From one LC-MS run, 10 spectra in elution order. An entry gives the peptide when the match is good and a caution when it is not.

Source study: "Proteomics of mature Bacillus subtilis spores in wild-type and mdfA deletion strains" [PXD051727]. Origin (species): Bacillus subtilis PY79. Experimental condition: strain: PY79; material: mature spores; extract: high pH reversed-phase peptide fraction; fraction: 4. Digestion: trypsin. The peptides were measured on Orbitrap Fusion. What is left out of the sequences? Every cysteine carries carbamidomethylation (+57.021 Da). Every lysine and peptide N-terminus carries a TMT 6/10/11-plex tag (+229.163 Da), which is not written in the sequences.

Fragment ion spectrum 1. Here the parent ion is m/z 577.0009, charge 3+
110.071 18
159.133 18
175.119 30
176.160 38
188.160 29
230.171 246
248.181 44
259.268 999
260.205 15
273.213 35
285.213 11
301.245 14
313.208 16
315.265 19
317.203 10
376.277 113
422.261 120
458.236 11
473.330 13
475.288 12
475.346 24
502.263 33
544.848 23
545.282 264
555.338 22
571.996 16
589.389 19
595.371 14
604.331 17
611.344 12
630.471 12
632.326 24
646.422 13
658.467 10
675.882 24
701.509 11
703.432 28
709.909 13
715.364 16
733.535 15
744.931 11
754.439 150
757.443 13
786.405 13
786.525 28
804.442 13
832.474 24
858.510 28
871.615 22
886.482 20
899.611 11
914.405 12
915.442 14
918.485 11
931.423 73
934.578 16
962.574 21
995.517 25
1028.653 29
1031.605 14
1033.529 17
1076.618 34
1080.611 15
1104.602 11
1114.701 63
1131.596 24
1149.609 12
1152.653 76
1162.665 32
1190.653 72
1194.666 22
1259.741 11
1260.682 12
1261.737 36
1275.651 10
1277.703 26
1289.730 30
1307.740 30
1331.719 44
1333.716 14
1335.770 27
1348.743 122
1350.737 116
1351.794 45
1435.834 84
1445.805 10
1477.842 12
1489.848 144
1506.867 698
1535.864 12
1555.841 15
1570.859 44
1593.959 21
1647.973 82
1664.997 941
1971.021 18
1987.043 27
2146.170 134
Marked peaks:
- 376.277: y1 +K
- 475.346: y2 +V
- 589.389: y3 +N
- 703.432: y4 +N
- 832.474: y5 +E
- 595.371: y6²⁺ +K
- 1335.770: y7-NH3
- 962.574: b4-CH4SO
- 1076.618: b5-CH4SO
- 1190.653: b6-CH4SO
- 1289.730: b7-CH4SO
- 230.171: intact tag
Likeliest peptide: M[+15.9949]YKENNVK - fairly confident, 90%
Molecular formula: C68[13C]12H132N15[15N]3O21S
Mass error: -2.3 ppm

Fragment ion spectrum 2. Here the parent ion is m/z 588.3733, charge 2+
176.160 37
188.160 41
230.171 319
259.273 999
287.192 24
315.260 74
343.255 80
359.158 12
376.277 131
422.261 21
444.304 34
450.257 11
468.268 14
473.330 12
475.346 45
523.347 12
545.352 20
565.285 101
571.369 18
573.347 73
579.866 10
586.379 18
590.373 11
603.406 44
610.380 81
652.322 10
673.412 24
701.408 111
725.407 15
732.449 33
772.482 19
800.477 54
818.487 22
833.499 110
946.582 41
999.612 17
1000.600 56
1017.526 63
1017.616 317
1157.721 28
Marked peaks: -
Likeliest peptide: no confident match

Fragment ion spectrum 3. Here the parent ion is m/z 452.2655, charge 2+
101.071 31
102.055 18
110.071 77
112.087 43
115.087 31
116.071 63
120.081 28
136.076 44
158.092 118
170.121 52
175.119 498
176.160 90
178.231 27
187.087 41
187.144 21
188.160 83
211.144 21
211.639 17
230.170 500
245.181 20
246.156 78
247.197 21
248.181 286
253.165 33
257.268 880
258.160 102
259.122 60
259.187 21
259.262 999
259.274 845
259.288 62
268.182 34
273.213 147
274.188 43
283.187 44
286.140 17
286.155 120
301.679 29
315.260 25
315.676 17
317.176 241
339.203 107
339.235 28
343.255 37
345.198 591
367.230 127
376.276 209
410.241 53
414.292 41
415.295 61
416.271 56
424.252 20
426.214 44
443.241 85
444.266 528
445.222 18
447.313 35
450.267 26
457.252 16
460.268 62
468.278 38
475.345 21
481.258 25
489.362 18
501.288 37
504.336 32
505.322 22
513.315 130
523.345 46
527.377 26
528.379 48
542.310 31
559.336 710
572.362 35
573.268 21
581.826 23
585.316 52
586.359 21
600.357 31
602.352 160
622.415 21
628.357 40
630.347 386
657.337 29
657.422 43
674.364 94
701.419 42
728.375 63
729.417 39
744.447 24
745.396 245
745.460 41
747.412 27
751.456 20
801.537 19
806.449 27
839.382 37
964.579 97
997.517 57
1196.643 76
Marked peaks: -
Likeliest peptide: unidentified

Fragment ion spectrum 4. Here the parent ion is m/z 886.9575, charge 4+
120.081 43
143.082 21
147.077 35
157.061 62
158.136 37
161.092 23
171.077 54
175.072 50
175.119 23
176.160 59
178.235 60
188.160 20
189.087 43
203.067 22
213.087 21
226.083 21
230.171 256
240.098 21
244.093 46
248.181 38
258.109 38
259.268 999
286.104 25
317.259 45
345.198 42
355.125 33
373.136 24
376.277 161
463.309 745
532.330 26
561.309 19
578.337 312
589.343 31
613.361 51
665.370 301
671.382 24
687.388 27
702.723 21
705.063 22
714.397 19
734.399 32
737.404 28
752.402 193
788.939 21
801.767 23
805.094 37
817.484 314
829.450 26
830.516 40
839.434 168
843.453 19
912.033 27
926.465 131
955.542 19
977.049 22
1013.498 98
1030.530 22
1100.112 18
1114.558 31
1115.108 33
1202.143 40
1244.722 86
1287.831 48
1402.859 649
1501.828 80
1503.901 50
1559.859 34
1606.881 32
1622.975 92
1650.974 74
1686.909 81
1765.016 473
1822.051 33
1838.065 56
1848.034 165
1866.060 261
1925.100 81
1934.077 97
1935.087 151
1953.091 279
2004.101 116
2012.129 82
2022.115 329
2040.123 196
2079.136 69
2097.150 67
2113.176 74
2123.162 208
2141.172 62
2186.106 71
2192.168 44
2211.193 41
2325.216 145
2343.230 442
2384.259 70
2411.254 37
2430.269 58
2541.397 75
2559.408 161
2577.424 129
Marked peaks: -
Likeliest peptide: unassigned

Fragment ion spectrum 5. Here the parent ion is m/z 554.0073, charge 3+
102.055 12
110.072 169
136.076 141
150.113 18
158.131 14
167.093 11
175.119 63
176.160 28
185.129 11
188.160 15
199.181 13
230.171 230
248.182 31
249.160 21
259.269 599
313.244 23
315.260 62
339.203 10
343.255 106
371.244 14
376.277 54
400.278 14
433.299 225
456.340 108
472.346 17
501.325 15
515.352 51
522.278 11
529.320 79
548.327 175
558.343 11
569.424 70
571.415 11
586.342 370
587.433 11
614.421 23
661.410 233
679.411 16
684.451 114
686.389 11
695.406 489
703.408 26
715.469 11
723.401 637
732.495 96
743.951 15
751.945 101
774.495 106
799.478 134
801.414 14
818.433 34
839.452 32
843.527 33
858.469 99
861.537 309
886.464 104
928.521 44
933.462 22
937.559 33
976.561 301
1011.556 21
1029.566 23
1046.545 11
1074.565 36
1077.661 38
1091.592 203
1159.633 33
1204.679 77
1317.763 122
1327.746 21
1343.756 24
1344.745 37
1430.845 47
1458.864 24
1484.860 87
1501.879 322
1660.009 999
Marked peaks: -
Likeliest peptide: unknown

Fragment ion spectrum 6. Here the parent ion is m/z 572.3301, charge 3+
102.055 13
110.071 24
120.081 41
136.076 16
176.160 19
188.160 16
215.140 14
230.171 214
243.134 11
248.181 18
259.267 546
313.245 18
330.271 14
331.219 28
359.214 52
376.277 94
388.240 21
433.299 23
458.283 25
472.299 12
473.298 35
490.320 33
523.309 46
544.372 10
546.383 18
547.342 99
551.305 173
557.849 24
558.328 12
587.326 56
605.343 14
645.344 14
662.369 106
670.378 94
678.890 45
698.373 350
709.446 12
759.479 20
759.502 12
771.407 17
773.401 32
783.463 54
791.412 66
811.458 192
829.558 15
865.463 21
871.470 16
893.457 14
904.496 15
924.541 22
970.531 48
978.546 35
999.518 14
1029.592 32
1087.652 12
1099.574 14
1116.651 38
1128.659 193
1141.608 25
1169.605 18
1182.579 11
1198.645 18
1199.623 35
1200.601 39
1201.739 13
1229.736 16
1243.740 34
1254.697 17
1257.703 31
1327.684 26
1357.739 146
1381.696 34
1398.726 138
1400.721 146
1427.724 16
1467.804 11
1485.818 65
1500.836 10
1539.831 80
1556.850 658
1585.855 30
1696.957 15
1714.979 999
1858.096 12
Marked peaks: -
Likeliest peptide: no confident match

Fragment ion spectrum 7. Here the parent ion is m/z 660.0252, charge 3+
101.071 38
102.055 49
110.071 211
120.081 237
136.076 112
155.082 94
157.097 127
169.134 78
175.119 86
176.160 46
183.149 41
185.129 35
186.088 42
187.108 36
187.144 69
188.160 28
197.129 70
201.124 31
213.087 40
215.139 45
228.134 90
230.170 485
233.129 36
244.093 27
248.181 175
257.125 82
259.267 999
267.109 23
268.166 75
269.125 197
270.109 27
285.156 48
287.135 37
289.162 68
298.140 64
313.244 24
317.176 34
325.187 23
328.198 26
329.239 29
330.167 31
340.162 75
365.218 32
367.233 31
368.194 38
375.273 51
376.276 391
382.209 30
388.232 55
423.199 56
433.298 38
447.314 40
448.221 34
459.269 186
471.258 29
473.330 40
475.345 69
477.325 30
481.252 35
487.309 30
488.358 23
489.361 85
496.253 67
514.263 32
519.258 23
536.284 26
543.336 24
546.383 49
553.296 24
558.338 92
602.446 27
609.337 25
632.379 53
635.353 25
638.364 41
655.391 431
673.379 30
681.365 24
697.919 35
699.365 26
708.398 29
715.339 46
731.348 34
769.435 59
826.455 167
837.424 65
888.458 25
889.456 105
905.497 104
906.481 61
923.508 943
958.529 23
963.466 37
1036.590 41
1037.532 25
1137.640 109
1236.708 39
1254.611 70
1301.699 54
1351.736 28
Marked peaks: -
Likeliest peptide: no confident match

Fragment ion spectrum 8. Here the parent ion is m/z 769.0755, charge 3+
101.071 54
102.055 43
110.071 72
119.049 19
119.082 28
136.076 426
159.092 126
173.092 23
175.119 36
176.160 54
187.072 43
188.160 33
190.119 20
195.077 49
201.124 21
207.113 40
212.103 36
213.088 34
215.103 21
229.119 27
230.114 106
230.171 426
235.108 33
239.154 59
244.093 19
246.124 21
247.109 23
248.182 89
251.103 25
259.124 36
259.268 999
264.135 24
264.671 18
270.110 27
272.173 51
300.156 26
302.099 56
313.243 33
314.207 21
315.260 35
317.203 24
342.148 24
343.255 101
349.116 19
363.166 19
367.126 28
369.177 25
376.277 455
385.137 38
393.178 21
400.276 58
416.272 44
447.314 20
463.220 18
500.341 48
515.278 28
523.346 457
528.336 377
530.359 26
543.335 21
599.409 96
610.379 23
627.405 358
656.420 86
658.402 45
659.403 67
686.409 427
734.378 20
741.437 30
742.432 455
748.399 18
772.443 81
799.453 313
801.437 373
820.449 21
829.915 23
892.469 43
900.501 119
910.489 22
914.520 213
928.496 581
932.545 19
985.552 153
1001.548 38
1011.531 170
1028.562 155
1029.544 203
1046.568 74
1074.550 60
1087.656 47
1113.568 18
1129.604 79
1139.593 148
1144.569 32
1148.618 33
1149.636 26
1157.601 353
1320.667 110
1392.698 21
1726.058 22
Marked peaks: -
Likeliest peptide: unidentified

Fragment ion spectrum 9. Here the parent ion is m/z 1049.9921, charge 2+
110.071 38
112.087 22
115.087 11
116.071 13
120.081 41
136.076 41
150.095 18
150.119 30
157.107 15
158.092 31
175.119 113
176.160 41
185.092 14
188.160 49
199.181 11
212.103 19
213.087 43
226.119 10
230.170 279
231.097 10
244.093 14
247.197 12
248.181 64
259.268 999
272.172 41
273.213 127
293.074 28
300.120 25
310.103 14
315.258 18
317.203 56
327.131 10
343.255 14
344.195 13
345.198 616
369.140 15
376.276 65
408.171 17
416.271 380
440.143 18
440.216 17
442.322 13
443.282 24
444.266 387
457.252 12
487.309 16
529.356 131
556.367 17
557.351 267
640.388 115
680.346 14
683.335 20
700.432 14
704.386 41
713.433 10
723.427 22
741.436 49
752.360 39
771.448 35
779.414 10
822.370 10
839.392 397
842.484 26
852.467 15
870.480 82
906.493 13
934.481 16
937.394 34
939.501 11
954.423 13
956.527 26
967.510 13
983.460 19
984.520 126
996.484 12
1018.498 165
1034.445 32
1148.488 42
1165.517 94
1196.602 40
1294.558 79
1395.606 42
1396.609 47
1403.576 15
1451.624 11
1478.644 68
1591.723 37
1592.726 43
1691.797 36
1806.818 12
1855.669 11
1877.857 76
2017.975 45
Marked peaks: -
Likeliest peptide: no reliable match

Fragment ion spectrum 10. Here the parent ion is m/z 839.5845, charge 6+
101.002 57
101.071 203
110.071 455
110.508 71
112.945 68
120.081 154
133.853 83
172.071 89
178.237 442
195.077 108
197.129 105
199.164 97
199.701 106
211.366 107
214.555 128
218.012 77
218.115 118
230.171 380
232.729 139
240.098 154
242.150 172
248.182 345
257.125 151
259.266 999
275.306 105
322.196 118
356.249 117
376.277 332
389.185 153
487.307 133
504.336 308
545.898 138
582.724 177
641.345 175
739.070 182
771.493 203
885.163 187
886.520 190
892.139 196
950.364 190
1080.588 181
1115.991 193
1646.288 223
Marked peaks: -
Likeliest peptide: unidentified